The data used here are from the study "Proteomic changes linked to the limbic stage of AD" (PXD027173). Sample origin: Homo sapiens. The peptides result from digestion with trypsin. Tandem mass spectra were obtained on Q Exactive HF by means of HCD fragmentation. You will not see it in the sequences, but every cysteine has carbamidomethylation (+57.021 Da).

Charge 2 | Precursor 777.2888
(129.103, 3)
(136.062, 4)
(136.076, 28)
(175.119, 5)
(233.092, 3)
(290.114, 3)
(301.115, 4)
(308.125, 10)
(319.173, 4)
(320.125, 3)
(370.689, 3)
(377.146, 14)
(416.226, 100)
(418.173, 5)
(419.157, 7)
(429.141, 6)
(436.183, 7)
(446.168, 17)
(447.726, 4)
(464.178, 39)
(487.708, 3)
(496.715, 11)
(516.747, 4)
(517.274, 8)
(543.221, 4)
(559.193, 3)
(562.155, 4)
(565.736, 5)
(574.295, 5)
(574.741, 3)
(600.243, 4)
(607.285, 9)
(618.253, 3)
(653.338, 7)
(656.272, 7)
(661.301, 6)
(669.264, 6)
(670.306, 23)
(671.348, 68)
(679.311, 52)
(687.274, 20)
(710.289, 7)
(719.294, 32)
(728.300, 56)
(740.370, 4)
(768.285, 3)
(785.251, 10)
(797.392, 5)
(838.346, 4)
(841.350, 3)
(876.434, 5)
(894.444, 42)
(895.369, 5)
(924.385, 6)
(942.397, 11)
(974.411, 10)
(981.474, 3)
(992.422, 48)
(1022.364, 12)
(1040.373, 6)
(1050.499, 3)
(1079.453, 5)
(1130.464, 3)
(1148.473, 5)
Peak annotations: y4 at 416.226 | y7 at 671.348 | prec-H3PO4²⁺ at 728.300 | y10 at 992.422 | y10-H3PO4 at 894.444 | b5-H3PO4 at 464.178 | Y immonium at 136.076 | b4-H3PO4 at 377.146 | y10²⁺ at 496.715 | y10-H2O at 974.411 | b3 at 308.125 | b8-H3PO4 at 785.251 | y5 at 517.274 | y13-H3PO4²⁺ at 656.272 | y7-H2O at 653.338 | b11-H3PO4 at 1040.373 | y12-H3PO4 at 1148.473 | y9-H3PO4 at 797.392 | y9 at 895.369 | y1 at 175.119 | y11 at 1079.453 | y6 at 574.295 | y3 at 319.173 | y8 at 838.346 | y8-H3PO4 at 740.370 | y10-H3PO4²⁺ at 447.726 | b5 at 562.155 | y8-H3PO4²⁺ at 370.689 | b7-H3PO4 at 618.253 | prec-H2O²⁺ at 768.285 | y10-H2O²⁺ at 487.708 | b3-H2O at 290.114 | y11-H3PO4 at 981.474 | y12-H3PO4²⁺ at 574.741
Best match: SGYS(ph)SPGS(ph)PGTPGSR, 0.99
Modified residues: phosphorylation on S4 and phosphorylation on S8
Molecular formula: C57H90N18O29P2
Calculated monoisotopic mass: 1552.5596 Da
Mass error: +2.2 ppm
Matched intensity: 66%
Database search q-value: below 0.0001
Observed mass: 1552.563 Da
Order taken from the database: S1-Y3, G13-S14